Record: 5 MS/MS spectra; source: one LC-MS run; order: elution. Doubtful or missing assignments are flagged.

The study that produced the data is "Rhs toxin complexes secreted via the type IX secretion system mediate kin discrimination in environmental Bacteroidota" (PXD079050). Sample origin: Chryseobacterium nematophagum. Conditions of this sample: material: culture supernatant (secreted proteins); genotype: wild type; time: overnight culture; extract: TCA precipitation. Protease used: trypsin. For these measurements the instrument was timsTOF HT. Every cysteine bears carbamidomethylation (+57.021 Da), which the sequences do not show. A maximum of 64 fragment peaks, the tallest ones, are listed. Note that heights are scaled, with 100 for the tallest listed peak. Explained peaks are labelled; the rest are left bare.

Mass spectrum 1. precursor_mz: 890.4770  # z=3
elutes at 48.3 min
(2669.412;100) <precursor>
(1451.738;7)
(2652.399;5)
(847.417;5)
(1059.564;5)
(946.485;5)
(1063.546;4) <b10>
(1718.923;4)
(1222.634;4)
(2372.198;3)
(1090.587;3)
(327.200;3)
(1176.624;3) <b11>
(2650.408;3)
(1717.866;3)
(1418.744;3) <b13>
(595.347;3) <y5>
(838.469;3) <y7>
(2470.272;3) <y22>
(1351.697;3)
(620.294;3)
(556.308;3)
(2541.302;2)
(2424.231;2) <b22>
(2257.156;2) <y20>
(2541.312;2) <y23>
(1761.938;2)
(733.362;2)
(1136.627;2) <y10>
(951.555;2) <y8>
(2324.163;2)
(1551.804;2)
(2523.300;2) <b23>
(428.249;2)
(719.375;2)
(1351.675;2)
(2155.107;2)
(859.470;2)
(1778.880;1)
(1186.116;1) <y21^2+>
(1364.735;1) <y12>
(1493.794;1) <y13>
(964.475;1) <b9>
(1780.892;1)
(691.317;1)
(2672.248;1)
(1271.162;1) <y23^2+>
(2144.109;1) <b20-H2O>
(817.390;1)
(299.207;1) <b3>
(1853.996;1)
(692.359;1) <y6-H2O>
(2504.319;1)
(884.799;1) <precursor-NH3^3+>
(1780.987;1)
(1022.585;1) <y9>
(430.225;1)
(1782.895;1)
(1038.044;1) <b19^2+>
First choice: KAVNTSTDFVIQ[Deamidated]LDNAIKN[Deamidated]SYVVK (confident)
Modified residues: deamidation on Q12 and deamidation on N19
Neutral mass: 2668.409 Da

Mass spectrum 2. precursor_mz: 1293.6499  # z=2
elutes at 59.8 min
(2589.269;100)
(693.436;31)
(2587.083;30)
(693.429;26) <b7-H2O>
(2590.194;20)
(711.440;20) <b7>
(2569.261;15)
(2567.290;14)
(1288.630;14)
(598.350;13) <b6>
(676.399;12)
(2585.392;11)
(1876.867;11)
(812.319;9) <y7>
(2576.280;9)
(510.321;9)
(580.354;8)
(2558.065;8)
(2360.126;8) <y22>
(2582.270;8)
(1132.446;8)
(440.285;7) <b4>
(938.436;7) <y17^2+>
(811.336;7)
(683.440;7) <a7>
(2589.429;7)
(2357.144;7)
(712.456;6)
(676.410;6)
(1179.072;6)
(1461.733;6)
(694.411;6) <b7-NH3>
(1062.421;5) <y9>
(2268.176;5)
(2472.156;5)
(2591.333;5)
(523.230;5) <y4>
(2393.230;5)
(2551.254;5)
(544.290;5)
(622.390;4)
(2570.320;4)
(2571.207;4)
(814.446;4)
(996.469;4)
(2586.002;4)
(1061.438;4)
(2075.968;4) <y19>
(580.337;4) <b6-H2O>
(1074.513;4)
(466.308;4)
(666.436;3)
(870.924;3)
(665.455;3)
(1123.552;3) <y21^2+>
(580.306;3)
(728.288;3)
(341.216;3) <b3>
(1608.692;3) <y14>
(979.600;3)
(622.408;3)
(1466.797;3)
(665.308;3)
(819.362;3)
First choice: IINVASIPGLSFQLASYSSN[Deamidated]NSM[Oxidation]R (possible); or IINVASIPGLSFQ[Deamidated]LASYSSNNSM[Oxidation]R (unlikely)
Too few site-determining ions to place the modification firmly.
Neutral mass: 2585.285 Da

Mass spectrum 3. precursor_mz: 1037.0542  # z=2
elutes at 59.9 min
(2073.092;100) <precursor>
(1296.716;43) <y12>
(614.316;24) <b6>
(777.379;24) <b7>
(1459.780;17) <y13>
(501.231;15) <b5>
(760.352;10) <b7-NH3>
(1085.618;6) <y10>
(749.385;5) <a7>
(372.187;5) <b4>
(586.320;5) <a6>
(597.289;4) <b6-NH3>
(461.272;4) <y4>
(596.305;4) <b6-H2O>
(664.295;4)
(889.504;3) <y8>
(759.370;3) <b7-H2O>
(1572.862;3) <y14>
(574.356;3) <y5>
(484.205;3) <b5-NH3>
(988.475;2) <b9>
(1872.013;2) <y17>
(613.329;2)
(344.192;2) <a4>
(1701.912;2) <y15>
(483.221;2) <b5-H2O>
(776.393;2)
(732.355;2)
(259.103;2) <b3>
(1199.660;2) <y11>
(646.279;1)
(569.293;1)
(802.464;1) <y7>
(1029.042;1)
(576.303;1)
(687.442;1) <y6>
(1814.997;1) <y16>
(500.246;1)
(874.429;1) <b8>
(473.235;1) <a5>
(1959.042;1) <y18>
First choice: NSGIQ[Deamidated]IYPNPVSDILNVTK (confident)
Modified residues: deamidation on Q5
Neutral mass: 2072.094 Da

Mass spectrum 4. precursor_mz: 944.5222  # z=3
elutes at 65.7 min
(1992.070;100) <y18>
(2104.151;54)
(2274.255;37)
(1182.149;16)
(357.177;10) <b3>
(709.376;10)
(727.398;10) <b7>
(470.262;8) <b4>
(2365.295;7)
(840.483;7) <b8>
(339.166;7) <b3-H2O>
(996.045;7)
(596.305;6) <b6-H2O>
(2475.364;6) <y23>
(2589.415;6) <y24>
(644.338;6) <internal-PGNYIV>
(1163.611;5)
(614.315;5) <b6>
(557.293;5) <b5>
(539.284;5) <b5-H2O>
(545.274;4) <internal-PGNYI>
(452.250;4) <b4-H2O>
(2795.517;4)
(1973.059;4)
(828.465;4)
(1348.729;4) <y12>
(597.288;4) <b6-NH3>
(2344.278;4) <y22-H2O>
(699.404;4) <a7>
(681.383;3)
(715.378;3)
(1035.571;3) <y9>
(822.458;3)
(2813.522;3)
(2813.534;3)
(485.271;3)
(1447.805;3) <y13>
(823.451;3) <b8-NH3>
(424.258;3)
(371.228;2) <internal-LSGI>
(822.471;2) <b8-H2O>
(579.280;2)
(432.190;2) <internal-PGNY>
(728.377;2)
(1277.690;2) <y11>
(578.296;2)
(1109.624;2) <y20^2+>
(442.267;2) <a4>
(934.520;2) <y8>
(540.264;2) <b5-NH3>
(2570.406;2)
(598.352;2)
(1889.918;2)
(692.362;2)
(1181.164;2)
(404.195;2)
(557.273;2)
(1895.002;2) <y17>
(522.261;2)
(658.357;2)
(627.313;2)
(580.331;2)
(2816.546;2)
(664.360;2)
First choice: EINLSGIIPGNYIVAIETTTQ[Deamidated]TINKK (possible); or EINLSGIIPGNYIVAIETTTQTIN[Deamidated]KK (possible)
Too few site-determining ions to place the modification firmly.
Neutral mass: 2830.545 Da

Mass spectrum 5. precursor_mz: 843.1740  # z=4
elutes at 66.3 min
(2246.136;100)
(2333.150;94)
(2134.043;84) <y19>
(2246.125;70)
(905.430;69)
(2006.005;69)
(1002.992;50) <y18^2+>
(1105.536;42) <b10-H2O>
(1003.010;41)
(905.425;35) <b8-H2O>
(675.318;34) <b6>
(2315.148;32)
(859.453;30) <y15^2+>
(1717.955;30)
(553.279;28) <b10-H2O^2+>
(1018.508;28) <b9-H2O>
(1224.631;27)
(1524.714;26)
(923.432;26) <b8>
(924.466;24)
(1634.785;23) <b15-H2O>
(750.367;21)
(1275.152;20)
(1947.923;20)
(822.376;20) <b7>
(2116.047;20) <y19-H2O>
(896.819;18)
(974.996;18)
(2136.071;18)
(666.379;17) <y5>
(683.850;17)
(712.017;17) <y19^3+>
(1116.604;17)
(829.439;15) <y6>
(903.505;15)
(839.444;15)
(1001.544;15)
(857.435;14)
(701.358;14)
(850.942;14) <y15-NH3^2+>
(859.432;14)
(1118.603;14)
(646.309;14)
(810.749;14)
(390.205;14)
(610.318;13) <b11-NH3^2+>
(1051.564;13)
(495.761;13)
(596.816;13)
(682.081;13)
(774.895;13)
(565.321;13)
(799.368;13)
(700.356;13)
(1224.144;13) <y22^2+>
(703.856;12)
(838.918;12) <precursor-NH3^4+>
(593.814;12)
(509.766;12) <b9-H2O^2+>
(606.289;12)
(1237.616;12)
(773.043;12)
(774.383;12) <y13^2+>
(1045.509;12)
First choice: FREAGNFTISLEGTEGLFSN[Deamidated]GQAIYLYDKK (possible); or FREAGNFTISLEGTEGLFSNGQ[Deamidated]AIYLYDKK (unlikely)
Too few site-determining ions to place the modification firmly.
Neutral mass: 3368.667 Da